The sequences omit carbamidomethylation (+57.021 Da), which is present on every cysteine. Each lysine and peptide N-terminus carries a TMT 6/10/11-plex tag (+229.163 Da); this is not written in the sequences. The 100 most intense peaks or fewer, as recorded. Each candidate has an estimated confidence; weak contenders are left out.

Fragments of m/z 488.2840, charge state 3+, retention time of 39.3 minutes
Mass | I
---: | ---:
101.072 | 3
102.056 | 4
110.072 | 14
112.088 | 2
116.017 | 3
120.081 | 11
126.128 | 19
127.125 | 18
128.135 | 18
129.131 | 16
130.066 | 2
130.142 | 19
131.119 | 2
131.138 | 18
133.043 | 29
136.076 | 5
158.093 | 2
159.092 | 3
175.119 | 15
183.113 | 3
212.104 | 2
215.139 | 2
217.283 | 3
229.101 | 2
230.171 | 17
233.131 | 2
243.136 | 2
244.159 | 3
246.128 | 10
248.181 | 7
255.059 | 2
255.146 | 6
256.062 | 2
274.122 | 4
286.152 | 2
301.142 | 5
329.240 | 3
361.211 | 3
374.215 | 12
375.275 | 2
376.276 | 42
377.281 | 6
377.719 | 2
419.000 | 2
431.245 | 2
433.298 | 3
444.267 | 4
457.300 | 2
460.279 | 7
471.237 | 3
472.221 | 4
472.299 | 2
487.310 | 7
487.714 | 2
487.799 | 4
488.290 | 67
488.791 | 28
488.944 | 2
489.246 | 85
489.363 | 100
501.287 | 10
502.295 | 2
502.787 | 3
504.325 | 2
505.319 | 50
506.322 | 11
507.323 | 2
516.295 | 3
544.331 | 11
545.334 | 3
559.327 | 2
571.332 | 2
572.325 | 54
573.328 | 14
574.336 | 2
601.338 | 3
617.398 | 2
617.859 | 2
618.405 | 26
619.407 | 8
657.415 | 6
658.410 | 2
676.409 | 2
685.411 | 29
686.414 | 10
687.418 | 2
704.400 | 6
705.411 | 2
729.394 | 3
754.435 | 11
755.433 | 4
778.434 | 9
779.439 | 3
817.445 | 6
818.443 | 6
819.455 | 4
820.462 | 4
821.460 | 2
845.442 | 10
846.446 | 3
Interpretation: VDGALCLEK (0.99)
Mods: only the fixed ones
Calculated mass: 1461.8267 Da
Precursor mass error: +2.4 ppm
Explained intensity: 51%
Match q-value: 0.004
Protein: Hemopexin (Hpx, P20059)
Ions assigned: [(376.28, "y1"), (505.32, "y2"), (618.41, "y3"), (778.43, "y4"), (329.24, "b1"), (444.27, "b2"), (501.29, "b3"), (572.33, "b4"), (685.41, "b5"), (845.44, "b6"), (487.31, "y2-H2O"), (244.16, "y2-H2O^2"), (544.33, "a4"), (657.42, "a5"), (817.45, "a6"), (215.14, "internal-LE-CO"), (243.14, "internal-LE"), (246.13, "internal-LC-CO"), (274.12, "internal-LC"), (102.06, "Imm-E"), (133.04, "Imm-C(cam)"), (230.17, "cleaved tag"), (126.13, "tag reporter"), (127.13, "tag reporter"), (128.14, "tag reporter"), (129.13, "tag reporter"), (130.14, "tag reporter"), (131.14, "tag reporter"), (377.28, "y1 isotope"), (502.30, "b3 isotope"), (506.32, "y2 isotope"), (507.32, "y2 2nd isotope"), (545.33, "a4 isotope"), (573.33, "b4 isotope"), (574.34, "b4 2nd isotope"), (619.41, "y3 isotope"), (686.41, "b5 isotope"), (687.42, "b5 2nd isotope"), (779.44, "y4 isotope"), (818.44, "a6 isotope"), (846.45, "b6 isotope")]

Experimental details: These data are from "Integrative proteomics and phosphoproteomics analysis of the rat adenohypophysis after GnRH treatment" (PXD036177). The material is from Rattus norvegicus. The sample: material: adenohypophysis; multiplexed conditions: negative control and GnRH (gonadorelin) treated. Protease for the digest: trypsin. Acquired on Q Exactive HF with HCD.